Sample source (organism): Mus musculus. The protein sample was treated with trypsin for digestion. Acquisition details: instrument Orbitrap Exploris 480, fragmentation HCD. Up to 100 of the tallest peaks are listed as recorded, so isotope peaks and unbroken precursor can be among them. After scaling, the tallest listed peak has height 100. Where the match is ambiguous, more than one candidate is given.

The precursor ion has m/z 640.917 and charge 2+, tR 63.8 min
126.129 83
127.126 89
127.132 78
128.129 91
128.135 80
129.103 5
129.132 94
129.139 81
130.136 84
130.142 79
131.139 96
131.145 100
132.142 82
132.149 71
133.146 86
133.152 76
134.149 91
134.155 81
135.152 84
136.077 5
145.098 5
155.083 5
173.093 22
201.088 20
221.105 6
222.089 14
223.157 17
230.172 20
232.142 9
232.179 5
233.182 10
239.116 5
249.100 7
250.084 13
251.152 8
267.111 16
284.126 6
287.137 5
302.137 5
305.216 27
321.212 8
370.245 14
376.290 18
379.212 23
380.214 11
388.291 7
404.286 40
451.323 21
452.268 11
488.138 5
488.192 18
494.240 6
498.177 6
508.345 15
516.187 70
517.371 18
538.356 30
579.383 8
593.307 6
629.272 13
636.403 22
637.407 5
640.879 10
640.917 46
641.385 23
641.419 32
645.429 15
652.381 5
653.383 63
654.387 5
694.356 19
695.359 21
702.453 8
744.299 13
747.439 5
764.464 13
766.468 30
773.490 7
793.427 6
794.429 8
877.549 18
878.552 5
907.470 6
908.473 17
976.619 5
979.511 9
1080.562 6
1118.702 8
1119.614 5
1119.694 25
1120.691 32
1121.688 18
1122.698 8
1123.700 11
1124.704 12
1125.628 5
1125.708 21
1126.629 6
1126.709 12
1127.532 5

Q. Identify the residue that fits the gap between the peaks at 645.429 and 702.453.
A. The peaks are 57.024 apart, matching glycine (G) with residue mass 57.021.

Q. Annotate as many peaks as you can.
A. 451.323 = y1; 508.345 = y2; 579.383 = y3; 636.403 = y4; 764.464 = y5; 877.549 = y6; 404.286 = b1; 517.371 = b2; 645.429 = b3; 702.453 = b4; 773.490 = b5; 747.439 = y5-NH3; 376.290 = a1; 640.917 = prec++; 305.216 = intact tag; 126.129 = tag reporter; 127.126 = tag reporter; 127.132 = tag reporter; 128.129 = tag reporter; 128.135 = tag reporter; 129.132 = tag reporter; 129.139 = tag reporter; 130.136 = tag reporter; 130.142 = tag reporter; 131.139 = tag reporter; 131.145 = tag reporter; 132.142 = tag reporter; 132.149 = tag reporter; 133.146 = tag reporter; 133.152 = tag reporter; 134.149 = tag reporter; 134.155 = tag reporter; 135.152 = tag reporter; 637.407 = y4 isotope; 641.419 = prec++ isotope; 878.552 = y6 isotope

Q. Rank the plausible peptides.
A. [+304.2071]-VIQGAGK[+304.2071]
Match confidence: firm
Lower-ranked matches: none found